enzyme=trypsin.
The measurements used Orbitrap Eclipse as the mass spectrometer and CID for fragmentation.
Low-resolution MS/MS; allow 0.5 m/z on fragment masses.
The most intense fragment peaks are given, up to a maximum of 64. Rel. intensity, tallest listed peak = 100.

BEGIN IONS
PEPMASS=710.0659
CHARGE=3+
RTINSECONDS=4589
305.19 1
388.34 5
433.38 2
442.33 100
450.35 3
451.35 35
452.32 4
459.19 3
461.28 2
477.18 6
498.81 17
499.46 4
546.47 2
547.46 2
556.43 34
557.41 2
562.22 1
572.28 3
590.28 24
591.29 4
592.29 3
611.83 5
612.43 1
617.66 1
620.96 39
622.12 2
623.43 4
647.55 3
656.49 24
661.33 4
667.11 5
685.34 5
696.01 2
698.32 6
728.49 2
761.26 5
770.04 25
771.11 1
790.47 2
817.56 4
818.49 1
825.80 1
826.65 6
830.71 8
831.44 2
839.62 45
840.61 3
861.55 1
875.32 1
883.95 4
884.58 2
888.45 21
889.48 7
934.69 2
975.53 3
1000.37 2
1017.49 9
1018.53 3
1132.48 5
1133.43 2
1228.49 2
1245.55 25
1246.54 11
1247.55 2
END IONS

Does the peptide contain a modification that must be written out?
Yes. What should be reported: acetylation on the N-terminus, a TMTpro tag on K12 and a TMTpro tag on K13.

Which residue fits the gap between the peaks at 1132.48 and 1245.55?
The distance between the peaks is 113.07, which fits the residue mass of leucine or isoleucine (L/I), 113.08.

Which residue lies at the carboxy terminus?
Residue: lysine (K).

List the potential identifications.
(ac)-SMTDLLNAEDIK(tmtpro)K(tmtpro)
ID confidence: 99%

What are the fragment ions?
y2^2 = 442.33, y1 = 451.35, y1+i = 452.32, b4-H2O = 459.19, b4 = 477.18, y3^2 = 498.81, y4^2 = 556.43, b5-H2O = 572.28, b5 = 590.28, b5+i = 591.29, y5^2 = 620.96, y6-H2O^2 = 647.55, y6^2 = 656.49, b6-H2O = 685.34, y8^2 = 770.04, y9^2 = 826.65, b12-H2O^2 = 830.71, b12^2 = 839.62, b8 = 888.45, b8+i = 889.48, b9 = 1017.49, b9+i = 1018.53, b10 = 1132.48, b10+i = 1133.43, b11 = 1245.55, b11+i = 1246.54

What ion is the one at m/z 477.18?
That peak, m/z 477.18, is b4: the first 4 residues (SMTD), charge 1+.

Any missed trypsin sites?
1 altogether: after K12.

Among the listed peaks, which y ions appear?
y1, y2, y3, y4, y5, y6, y8 and y9.